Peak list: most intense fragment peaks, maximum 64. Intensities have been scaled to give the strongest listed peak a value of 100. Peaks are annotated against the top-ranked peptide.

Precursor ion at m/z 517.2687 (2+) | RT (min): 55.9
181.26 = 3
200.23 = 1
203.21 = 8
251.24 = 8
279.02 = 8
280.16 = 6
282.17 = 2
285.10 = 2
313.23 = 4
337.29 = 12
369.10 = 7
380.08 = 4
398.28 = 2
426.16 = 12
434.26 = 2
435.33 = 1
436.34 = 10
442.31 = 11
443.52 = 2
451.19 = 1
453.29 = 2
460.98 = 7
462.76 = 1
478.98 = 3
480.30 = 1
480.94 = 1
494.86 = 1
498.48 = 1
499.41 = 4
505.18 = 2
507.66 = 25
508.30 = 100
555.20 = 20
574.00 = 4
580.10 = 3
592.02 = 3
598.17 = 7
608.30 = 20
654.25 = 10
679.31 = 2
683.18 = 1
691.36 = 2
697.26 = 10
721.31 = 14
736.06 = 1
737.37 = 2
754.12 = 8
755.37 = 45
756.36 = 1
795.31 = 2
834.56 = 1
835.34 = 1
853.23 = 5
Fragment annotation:
b2: 279.02
y6-H2O(2+): 369.10
b3: 380.08
y3: 442.31
prec-H2O(2+): 508.30
y4: 555.20
y5: 654.25
y6: 755.37
y6+i: 756.36
b7: 853.23
Top candidate: FMTVLC[Carbamidomethyl]TR[Label:13C(6)] (very strong)
Chemical formula: C38[13C]6H74N12O12S2
Theoretical neutral mass: 1032.5192 Da
Intensity explained: 51%
Bond coverage: 5 of 7
From protein: Annexin A6 (Anxa6, P14824)
Location: 547-554
Protein's organism: Mus musculus
Neutral mass: 1032.523 Da

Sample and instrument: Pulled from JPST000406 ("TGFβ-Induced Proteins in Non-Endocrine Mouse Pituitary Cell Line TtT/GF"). This sample is of Mus musculus origin. Recorded for this sample: strain: TtT/GF; material: cultured cells; silac mix: vehicle (light) and SB431542 TGFβ receptor I inhibitor (heavy); fraction: fraction 23. The proteins had been digested by trypsin. MS used: LTQ Orbitrap. Expect fragment mass errors of up to 0.5 m/z.